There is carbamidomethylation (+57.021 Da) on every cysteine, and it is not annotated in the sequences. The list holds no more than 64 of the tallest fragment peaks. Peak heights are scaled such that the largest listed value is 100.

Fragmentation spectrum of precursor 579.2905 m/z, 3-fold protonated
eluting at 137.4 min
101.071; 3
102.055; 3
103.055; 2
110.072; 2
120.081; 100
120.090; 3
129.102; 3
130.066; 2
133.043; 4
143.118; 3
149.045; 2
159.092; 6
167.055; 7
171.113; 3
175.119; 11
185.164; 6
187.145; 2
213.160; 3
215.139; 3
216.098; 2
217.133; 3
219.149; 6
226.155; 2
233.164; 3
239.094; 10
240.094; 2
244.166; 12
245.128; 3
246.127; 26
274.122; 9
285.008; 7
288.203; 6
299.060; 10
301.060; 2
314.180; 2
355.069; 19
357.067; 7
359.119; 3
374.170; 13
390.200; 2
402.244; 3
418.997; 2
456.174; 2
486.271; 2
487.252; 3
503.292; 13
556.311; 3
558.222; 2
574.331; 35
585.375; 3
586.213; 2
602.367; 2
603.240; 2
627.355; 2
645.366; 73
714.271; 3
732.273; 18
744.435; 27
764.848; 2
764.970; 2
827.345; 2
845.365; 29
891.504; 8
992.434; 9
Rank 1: QDDPFELFVAATNIR
How sure: 0.99
PTMs: none | Elemental formula: C78H118N20O25 | Share of listed intensity explained: 65% | From protein: RNA cytidine acetyltransferase (Nat10, Q8K224) | Order taken from the database: Q1-D3, E6-L7
Fragment assignments: a1 (101.071) | immonium E (102.055) | immonium F (120.081) | internal-VA-CO (143.118) | internal-VA (171.113) | y1 (175.119) | a2 (216.098) | internal-PF-CO (217.133) | internal-PF (245.128) | y2 (288.203) | y6-H2O++ (314.180) | b3 (359.119) | internal-PFE (374.170) | internal-FEL (390.200) | y3 (402.244) | b4 (456.174) | y4-NH3 (486.271) | internal-PFEL (487.252) | y4 (503.292) | y5 (574.331) | b5-NH3 (586.213) | b5 (603.240) | y6-H2O (627.355) | y6 (645.366) | b6-H2O (714.271) | y7 (744.435) | b7 (845.365) | y8 (891.504) | b8 (992.434)

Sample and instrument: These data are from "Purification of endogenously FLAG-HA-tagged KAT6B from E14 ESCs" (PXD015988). Taxonomy: Mus musculus. Experimental condition: strain: E14 embryonic stem cells; material: nuclear extract; genotype: endogenous N-terminal FLAG-HA-tagged Kat6b; treatment: FLAG affinity purification, bait KAT6B; extract: anti-FLAG pull-down eluate, in-gel trypsin digest. Digestion: trypsin. Measured on Orbitrap Fusion Lumos (HCD).